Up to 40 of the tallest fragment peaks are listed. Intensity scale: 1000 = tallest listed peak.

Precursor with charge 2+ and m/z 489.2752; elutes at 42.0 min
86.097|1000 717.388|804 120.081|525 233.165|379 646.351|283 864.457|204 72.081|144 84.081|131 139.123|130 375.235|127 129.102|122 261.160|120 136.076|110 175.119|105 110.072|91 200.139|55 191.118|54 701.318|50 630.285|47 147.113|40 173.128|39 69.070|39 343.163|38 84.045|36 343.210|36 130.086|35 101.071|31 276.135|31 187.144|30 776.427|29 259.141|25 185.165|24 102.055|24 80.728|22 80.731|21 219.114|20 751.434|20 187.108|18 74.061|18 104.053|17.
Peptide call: IFAGVDVTR [80%] / LFAKEQNK [15%]
More than one peptide fits the precursor and some of the fragments.
What each peak is for the first candidate:
86.097|1000 [L/I immonium] 717.388|804 [y_7] 120.081|525 [F immonium] 233.165|379 [a_2] 646.351|283 [y_6] 864.457|204 [y_8] 72.081|144 [V immonium] 84.081|131 [unknown] 139.123|130 [unknown] 375.235|127 [y_3] 129.102|122 [unknown] 261.160|120 [b_2] 136.076|110 [unknown] 175.119|105 [y_1] 110.072|91 [unknown] 200.139|55 [unknown] 191.118|54 [FA-CO internal] 701.318|50 [unknown] 630.285|47 [unknown] 147.113|40 [unknown] 173.128|39 [unknown] 69.070|39 [unknown] 343.163|38 [AGVD internal] 84.045|36 [unknown] 343.210|36 [unknown] 130.086|35 [unknown] 101.071|31 [unknown] 276.135|31 [FAG internal] 187.144|30 [unknown] 776.427|29 [unknown] 259.141|25 [y_2-NH3] 185.165|24 [unknown] 102.055|24 [unknown] 80.728|22 [unknown] 80.731|21 [unknown] 219.114|20 [FA internal] 751.434|20 [unknown] 187.108|18 [unknown] 74.061|18 [T immonium] 104.053|17 [unknown].

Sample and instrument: Sampled organism(s): Schistosoma mansoni. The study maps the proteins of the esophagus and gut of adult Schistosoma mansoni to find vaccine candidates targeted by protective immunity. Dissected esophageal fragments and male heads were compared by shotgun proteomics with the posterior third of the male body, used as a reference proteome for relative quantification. Sample details: material: esophageal fragment; time: adult, 45 days after mouse infection. The peptides result from digestion with trypsin.